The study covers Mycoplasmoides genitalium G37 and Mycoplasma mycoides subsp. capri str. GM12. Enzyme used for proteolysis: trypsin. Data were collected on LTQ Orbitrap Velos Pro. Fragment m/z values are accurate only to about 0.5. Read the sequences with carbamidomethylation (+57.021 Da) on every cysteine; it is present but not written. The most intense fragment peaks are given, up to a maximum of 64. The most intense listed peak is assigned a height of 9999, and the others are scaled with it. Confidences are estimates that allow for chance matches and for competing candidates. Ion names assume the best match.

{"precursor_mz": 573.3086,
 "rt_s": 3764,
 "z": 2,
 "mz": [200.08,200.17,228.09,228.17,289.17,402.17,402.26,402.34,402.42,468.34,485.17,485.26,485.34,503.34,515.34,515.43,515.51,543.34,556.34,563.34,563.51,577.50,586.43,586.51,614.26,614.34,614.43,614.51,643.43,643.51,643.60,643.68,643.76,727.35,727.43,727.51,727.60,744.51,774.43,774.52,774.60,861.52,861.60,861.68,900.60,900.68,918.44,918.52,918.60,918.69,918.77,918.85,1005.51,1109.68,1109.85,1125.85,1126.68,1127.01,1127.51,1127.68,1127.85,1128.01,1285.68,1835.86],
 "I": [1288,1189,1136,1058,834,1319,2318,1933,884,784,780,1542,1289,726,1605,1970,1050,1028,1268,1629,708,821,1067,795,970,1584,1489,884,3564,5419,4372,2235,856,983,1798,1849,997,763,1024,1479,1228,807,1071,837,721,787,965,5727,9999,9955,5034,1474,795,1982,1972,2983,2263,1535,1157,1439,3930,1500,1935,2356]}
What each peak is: no assignments
Hits: unknown